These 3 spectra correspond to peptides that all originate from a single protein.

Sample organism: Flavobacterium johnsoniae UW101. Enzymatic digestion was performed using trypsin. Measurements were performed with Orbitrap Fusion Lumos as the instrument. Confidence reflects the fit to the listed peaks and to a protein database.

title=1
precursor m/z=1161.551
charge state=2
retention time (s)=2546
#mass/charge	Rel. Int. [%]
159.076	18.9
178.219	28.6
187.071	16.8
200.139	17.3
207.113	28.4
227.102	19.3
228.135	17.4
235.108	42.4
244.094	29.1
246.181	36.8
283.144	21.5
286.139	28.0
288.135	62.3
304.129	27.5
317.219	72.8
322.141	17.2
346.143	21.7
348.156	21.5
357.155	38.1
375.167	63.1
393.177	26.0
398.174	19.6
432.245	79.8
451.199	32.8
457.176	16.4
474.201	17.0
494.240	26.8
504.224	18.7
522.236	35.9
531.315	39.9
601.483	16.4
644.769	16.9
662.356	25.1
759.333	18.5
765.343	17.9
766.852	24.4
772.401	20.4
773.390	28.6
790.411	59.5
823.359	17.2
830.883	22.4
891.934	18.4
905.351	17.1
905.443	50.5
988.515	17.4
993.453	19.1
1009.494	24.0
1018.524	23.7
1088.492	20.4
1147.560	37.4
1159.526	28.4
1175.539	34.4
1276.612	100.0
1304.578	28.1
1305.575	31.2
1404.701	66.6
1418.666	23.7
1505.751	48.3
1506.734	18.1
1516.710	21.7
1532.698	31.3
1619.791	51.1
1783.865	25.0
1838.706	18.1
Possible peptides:
  ASFSFYNTKEEIDQMVDAVK	99%
Assigned peaks:
- b2, 159.076
- int DA, 187.071
- int SF-CO, 207.113
- int SF, 235.108
- int DQ, 244.094
- y2, 246.181
- int VDA, 286.139
- b3-H2O, 288.135
- int SFS-H2O, 304.129
- y3, 317.219
- int SFS, 322.141
- int MVD, 346.143
- b4-H2O, 375.167
- b4, 393.177
- int SFY, 398.174
- y4, 432.245
- int DQMV, 474.201
- b5-H2O, 522.236
- y5, 531.315
- y6, 662.356
- b13²⁺, 766.852
- y7-H2O, 772.401
- y7-NH3, 773.390
- y7, 790.411
- b14²⁺, 830.883
- y15²⁺, 891.934
- y8, 905.443
- y9, 1018.524
- b19²⁺, 1088.492
- y10, 1147.560
- b10, 1175.539
- y11, 1276.612
- b11, 1304.578
- b11 M+1, 1305.575
- y12, 1404.701
- y13, 1505.751
- b13, 1532.698
- y14, 1619.791

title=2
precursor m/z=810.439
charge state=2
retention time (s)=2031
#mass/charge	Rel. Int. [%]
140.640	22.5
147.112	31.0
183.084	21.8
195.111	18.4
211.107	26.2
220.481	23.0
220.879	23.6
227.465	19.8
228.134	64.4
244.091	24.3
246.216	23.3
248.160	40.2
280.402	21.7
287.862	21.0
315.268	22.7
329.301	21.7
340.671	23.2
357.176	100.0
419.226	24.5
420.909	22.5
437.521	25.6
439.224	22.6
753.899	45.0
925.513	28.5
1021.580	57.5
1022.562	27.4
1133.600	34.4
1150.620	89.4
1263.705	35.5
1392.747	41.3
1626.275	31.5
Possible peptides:
  LNEIEGIRIYGNTK	99%
Assigned peaks:
- y1, 147.112
- b2-NH3, 211.107
- b2, 228.134
- int NE, 244.091
- y2, 248.160
- b3, 357.176
- y4, 419.226
- y13²⁺, 753.899
- b8, 925.513
- y9, 1021.580
- y10-NH3, 1133.600
- y10, 1150.620
- y11, 1263.705
- y12, 1392.747

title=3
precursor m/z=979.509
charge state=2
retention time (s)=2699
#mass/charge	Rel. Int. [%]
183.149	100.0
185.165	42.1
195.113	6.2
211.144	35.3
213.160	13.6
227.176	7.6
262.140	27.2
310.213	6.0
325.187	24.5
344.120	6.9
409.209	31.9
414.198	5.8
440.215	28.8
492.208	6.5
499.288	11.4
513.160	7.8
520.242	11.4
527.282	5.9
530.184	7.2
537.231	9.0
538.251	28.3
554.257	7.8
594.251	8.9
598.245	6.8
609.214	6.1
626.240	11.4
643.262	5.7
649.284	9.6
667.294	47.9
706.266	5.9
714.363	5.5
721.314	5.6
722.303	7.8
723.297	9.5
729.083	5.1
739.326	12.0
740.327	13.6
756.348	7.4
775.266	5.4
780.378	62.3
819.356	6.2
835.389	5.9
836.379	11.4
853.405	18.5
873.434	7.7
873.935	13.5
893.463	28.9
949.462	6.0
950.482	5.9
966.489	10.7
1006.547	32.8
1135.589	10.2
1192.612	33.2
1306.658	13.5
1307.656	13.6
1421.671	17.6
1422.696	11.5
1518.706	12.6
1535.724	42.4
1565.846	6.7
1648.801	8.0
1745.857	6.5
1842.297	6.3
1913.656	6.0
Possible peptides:
  VIPINDNGELIIEEFDK	99%
Assigned peaks:
- int IP-CO, 183.149
- a2, 185.165
- int IP, 211.144
- b2, 213.160
- int LI, 227.176
- y2, 262.140
- b3, 310.213
- int PIN, 325.187
- int NDN, 344.120
- y3, 409.209
- int NGEL, 414.198
- int PIND, 440.215
- y4-H2O, 520.242
- y4, 538.251
- int PINDN, 554.257
- y5-H2O, 649.284
- y5, 667.294
- y6, 780.378
- y15²⁺, 873.434
- y15²⁺ M+1, 873.935
- y7, 893.463
- y8, 1006.547
- y9, 1135.589
- y10, 1192.612
- y11, 1306.658
- y11 M+1, 1307.656
- y12, 1421.671
- y13-NH3, 1518.706
- y13, 1535.724
- y14, 1648.801
- y15, 1745.857

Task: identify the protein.
Cysteine desulfurase (Fjoh_1178, A5FKQ2).

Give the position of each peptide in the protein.
VIPINDNGELIIEEFDK (141-157), LNEIEGIRIYGNTK (314-327), ASFSFYNTKEEIDQMVDAVK (378-397).

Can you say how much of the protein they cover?
13% of the sequence (51 out of 404 residues).